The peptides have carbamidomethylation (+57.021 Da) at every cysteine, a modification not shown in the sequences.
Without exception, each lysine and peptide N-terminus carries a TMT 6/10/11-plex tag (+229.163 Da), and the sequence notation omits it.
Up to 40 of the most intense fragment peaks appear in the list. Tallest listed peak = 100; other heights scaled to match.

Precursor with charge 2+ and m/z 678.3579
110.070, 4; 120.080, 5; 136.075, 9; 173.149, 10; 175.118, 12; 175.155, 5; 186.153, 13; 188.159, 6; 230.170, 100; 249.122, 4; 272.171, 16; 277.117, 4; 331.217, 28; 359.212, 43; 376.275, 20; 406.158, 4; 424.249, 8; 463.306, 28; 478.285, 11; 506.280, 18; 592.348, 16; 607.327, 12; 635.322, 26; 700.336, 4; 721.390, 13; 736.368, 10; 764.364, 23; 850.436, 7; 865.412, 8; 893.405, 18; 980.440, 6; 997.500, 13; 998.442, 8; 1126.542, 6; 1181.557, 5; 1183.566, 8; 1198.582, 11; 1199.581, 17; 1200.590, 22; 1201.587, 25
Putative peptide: EFEEESK
P(correct): 0.99
Modified residues: only the fixed ones | Calculated mass: 1354.7022 Da | Explained intensity: 69% | Backbone bonds with an ion: 6 of 6 | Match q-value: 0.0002 | Species: Homo sapiens | Precursor neutral mass: 1354.701 Da | Order not fixed by the main ion series: none
Fragment matches:
mz,ion
376.28,y1
463.31,y2
592.35,y3
721.39,y4
850.44,y5
997.50,y6
359.21,b1
506.28,b2
635.32,b3
764.36,b4
893.41,b5
980.44,b6
331.22,a1
478.29,a2
607.33,a3
736.37,a4
865.41,a5
249.12,internal-FE-CO
277.12,internal-FE
406.16,internal-FEE
120.08,immonium F
230.17,tag ion

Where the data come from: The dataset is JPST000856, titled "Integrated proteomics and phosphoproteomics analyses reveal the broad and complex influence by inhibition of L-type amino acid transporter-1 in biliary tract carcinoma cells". Material from Homo sapiens was analysed. Conditions of this sample: strain: KKU-055; material: biliary tract cancer cells; extract: whole proteome. Enzymatic digestion was performed using trypsin. The data come from Q Exactive.